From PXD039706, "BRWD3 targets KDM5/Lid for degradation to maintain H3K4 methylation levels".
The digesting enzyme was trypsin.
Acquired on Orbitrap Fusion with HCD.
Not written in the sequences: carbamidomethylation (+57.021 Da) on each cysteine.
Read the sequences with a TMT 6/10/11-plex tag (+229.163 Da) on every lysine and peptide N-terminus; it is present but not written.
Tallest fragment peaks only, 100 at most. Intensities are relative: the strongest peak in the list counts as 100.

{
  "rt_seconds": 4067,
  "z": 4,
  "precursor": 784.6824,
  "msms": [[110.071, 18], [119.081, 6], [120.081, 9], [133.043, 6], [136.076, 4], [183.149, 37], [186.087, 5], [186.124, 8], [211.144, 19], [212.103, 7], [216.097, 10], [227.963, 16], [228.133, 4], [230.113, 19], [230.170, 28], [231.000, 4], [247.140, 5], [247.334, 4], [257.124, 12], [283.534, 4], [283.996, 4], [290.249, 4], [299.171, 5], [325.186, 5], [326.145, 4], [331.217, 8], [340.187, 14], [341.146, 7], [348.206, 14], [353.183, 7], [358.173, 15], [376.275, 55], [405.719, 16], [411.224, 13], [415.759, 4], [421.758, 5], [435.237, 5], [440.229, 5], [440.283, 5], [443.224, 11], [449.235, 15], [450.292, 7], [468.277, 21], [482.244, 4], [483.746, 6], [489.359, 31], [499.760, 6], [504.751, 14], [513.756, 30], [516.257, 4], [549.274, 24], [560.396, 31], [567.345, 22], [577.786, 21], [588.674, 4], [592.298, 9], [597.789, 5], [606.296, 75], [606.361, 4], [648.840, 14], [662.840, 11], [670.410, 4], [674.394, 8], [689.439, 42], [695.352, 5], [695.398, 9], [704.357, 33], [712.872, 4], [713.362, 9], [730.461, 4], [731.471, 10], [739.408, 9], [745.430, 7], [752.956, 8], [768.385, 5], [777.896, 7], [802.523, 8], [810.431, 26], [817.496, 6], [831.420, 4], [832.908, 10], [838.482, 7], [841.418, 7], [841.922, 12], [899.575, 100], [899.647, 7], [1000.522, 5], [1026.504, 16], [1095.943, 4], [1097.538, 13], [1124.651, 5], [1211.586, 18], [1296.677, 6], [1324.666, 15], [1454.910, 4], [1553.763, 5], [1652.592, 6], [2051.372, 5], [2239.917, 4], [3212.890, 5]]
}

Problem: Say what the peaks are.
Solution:
mz,ion
376.275,y1
489.359,y2
560.396,y3
689.439,y4
802.523,y5
899.575,y6
450.292,y6(2+)
331.217,b1
468.277,b2
567.345,b3
695.398,b4
348.206,b4(2+)
810.431,b5
405.719,b5(2+)
449.235,b6(2+)
1026.504,b7
513.756,b7(2+)
1097.538,b8
549.274,b8(2+)
577.786,b9(2+)
1211.586,b10
606.296,b10(2+)
1324.666,b11
662.840,b11(2+)
713.362,b12(2+)
1553.763,b13
841.418,b14(2+)
440.229,b6-H2O(2+)
504.751,b7-H2O(2+)
704.357,b12-H2O(2+)
768.385,b13-H2O(2+)
832.908,b14-NH3(2+)
440.283,a2
1296.677,a11
183.149,internal-PI-CO
186.087,internal-AGG
211.144,internal-PI
212.103,internal-TQ-H2O
216.097,internal-TN
228.133,internal-VQ
230.113,internal-TQ
257.124,internal-QQ
299.171,internal-QIG
340.187,internal-PIE
358.173,internal-TQQ
411.224,internal-PIEA
110.071,imm H
230.170,whole tag
841.922,b14(2+)+i

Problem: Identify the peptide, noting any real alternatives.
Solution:
* THVQDSEAGGITQQIGATNVPIEAIK: 99%

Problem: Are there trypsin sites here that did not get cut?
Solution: No.

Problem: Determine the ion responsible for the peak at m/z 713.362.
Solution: m/z 713.362, ion b12(2+), the first 12 residues (THVQDSEAGGIT), charge 2+.

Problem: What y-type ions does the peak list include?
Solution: y1, y2, y3, y4, y5 and y6.